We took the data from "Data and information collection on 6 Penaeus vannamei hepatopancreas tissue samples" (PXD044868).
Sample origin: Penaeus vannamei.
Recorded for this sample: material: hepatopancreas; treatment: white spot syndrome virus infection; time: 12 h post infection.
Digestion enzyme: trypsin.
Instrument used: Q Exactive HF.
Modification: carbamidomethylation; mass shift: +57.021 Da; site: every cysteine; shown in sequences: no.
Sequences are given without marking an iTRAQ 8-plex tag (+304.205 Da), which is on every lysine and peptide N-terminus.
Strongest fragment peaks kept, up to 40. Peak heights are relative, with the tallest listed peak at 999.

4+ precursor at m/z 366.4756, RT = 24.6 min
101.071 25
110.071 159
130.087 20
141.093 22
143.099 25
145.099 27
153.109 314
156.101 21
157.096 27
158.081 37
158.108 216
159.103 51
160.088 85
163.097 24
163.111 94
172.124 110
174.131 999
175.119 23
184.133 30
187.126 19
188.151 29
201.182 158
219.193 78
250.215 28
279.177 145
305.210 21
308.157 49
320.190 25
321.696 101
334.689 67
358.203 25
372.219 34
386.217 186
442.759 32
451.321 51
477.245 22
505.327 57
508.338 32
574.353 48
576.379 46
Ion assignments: y1 at 451.32; y5+++ at 320.19; b2 at 505.33; b3++ at 321.70; b4++ at 386.22; b5++ at 442.76; immonium Q at 101.07; immonium H at 110.07; intact tag at 305.21
Top hit: SLHELQK (about even); or SLHEIQK (about even)
These differ only by I and L, which have the same mass.